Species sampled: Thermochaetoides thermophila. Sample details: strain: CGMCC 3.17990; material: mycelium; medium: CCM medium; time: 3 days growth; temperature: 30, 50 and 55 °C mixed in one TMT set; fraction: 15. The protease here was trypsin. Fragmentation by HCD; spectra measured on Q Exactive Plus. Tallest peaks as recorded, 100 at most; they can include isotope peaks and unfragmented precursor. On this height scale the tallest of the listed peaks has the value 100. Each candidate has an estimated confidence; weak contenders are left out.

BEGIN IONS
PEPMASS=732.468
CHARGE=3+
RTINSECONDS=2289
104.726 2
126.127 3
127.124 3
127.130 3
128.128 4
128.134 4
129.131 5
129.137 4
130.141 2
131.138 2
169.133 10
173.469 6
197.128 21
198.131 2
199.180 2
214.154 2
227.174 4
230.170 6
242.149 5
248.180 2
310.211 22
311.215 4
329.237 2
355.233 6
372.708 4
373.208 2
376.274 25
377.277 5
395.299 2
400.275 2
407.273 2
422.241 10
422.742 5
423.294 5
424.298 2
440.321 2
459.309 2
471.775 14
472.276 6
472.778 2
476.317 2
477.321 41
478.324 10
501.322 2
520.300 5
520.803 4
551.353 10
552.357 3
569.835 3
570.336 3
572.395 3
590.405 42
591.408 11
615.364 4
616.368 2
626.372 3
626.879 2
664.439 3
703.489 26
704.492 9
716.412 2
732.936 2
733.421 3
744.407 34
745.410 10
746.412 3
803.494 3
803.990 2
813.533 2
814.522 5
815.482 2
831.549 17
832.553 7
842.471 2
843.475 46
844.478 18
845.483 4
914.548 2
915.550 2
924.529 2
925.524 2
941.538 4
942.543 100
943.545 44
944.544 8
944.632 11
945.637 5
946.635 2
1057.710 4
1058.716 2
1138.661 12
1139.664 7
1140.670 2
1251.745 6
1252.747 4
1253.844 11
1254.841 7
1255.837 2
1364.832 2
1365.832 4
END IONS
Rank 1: [TMT6plex]-VATNEVVPVLLQLLTK[TMT6plex], 90%
Modified residues: a TMT 6/10/11-plex tag on the N-terminus and a TMT 6/10/11-plex tag on K16
Calculated monoisotopic mass: 2194.3706 Da
Intensity explained: 88%
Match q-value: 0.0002
From protein: Importin-95 (CTHT_0012280, G0S143)
Measured neutral mass: 2194.382 Da
Fragment matches: tag reporter = 126.13, tag reporter = 127.12, tag reporter = 127.13, tag reporter = 128.13, tag reporter = 128.13, tag reporter = 129.13, tag reporter = 129.14, tag reporter = 130.14, tag reporter = 131.14, VP-CO internal = 169.13, VP internal = 197.13, VP internal M+1 = 198.13, LL-CO internal = 199.18, LQ-CO internal = 214.15, LL internal = 227.17, cleaved tag = 230.17, LQ internal = 242.15, PVL internal = 310.21, PVL internal M+1 = 311.22, b1+ = 329.24, LLQ internal = 355.23, y1+ = 376.27, y1+ M+1 = 377.28, b2+ = 400.28, y5-H2O++ = 407.27, PVLL internal = 423.29, PVLL internal M+1 = 424.30, y2-H2O+ = 459.31, y2+ = 477.32, y2+ M+1 = 478.32, b3+ = 501.32, PVLLQ internal = 551.35, PVLLQ internal M+1 = 552.36, y3-H2O+ = 572.40, y3+ = 590.41, y3+ M+1 = 591.41, b4+ = 615.36, b4+ M+1 = 616.37, PVLLQL internal = 664.44, y4+ = 703.49, y4+ M+1 = 704.49, a5+ = 716.41, b5+ = 744.41, b5+ M+1 = 745.41, b5+ M+2 = 746.41, y5-H2O+ = 813.53, y5-NH3+ = 814.52, a6+ = 815.48, y5+ = 831.55, y5+ M+1 = 832.55, b6+ = 843.48, b6+ M+1 = 844.48, b6+ M+2 = 845.48, a7+ = 914.55, a7+ M+1 = 915.55, b7-H2O+ = 924.53, b7-H2O+ M+1 = 925.52, b7+ = 942.54, b7+ M+1 = 943.55, b7+ M+2 = 944.54, y6+ = 944.63, y6+ M+1 = 945.64, y6+ M+2 = 946.64, y7+ = 1057.71, y7+ M+1 = 1058.72, b9+ = 1138.66, b9+ M+1 = 1139.66, b9+ M+2 = 1140.67, b10+ = 1251.75, b10+ M+1 = 1252.75, y9+ = 1253.84, y9+ M+1 = 1254.84, y9+ M+2 = 1255.84, b11+ = 1364.83, b11+ M+1 = 1365.83